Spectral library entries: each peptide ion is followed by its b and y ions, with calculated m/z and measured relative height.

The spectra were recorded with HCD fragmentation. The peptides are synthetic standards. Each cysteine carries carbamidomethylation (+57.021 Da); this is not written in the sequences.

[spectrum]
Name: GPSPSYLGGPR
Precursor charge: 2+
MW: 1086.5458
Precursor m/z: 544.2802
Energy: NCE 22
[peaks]
155.081:21 [b2]
242.114:61 [b3]
329.193:4 [y3]
339.166:2 [b4]
386.215:17 [y4]
423.727:100 [y8++]
426.198:2 [b5]
467.243:30 [y9++]
499.299:12 [y5]
515.769:8 [y10++]
589.262:6 [b6]
662.362:9 [y6]
702.346:8 [b7]
749.394:11 [y7]
759.367:3 [b8]
846.447:93 [y8]
933.479:40 [y9]

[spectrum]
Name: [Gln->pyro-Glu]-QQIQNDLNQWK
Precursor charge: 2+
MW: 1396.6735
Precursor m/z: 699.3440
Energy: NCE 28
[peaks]
147.113:34 [y1]
240.098:50 [b2]
333.192:52 [y2]
353.182:47 [b3]
461.251:17 [y3]
481.241:11 [b4]
523.257:17 [y8++]
575.294:43 [y4]
579.799:11 [y9++]
595.283:8 [b5]
643.828:4 [y10++]
688.378:30 [y5]
710.310:20 [b6]
803.405:47 [y6]
823.394:4 [b7]
917.448:100 [y7]
1045.506:45 [y8]
1065.496:13 [b9]
1158.590:7 [y9]
1251.575:6 [b10]

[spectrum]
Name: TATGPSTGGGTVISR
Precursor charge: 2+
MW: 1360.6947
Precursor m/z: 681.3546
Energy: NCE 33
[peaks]
173.092:30 [b2]
175.119:12 [y1]
262.151:13 [y2]
274.140:4 [b3]
331.161:4 [b4]
375.235:4 [y3]
474.303:5 [y4]
516.278:56 [y11++]
544.788:11 [y12++]
632.373:9 [y6]
689.394:26 [y7]
746.416:100 [y8]
847.463:62 [y9]
934.495:42 [y10]
1031.548:54 [y11]
1088.569:39 [y12]
1189.617:14 [y13]

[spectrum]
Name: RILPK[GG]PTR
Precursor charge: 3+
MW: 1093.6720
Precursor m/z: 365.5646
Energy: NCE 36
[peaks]
175.119:36 [y1]
187.113:8 [y3++]
270.192:20 [b2]
276.167:16 [y2]
356.709:4 [y5++]
373.219:100 [y3]
383.277:41 [b3]
480.329:11 [b4]
615.357:7 [y4]
712.410:5 [y5]

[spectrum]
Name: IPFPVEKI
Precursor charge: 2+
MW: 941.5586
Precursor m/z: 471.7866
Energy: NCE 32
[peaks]
132.102:5 [y1]
211.144:17 [b2]
260.197:13 [y2]
293.184:13 [y5++]
358.213:5 [b3]
366.718:5 [y6++]
389.239:13 [y3]
415.245:32 [y7++]
455.265:5 [b4]
488.308:5 [y4]
554.334:2 [b5]
585.361:100 [y5]
683.376:3 [b6]
732.429:22 [y6]
811.471:3 [b7]
829.482:23 [y7]

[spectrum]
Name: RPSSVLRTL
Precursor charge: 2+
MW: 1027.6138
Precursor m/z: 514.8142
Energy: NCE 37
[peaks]
132.102:18 [y1]
233.150:22 [y2]
254.161:4 [b2]
389.251:6 [y3]
398.743:31 [b7++]
428.225:10 [b4]
436.764:10 [y8++]
449.267:16 [b8++]
502.335:10 [y4]
527.294:39 [b5]
601.403:7 [y5]
640.378:35 [b6]
688.435:17 [y6]
775.467:32 [y7]
872.520:100 [y8]

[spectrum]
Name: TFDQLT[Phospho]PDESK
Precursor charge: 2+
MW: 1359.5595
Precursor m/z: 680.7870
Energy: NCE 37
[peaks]
147.113:21 [y1]
234.145:20 [y2]
249.123:34 [b2]
363.187:16 [y3]
364.150:22 [b3]
478.214:9 [y4]
575.267:100 [y5]

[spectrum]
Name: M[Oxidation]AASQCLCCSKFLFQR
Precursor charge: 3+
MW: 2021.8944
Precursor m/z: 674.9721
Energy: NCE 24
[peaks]
175.119:5 [y1]
219.080:46 [b2]
290.117:22 [b3]
303.178:3 [y2]
377.149:3 [b4]
450.246:6 [y3]
505.208:4 [b5]
543.282:5 [y8++]
563.330:3 [y4]
623.297:17 [y9++]
679.839:14 [y10++]
710.398:8 [y5]
759.854:37 [y11++]
823.884:25 [y12++]
867.400:99 [y13++]
902.918:100 [y14++]
925.525:3 [y7]
938.437:22 [y15++]
1085.556:3 [y8]
1245.587:3 [y9]

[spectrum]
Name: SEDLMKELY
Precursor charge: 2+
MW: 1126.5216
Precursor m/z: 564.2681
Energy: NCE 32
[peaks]
182.081:100 [y1]
217.082:89 [b2]
295.165:11 [y2]
332.109:65 [b3]
417.189:9 [b7++]
445.193:11 [b4]
552.303:20 [y4]
576.233:6 [b5]
683.343:13 [y5]
796.427:4 [y6]
833.371:13 [b7]
911.454:8 [y7]
946.455:3 [b8]

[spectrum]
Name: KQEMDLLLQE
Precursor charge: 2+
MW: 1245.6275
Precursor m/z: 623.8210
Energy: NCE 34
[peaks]
148.060:29 [y1]
257.161:5 [b2]
276.119:49 [y2]
316.639:1 [b5++]
373.181:4 [b6++]
386.203:8 [b3]
389.203:12 [y3]
429.723:4 [b7++]
517.244:5 [b4]
632.271:23 [b5]
745.355:64 [b6]
858.439:100 [b7]
971.523:29 [b8]
1099.582:2 [b9]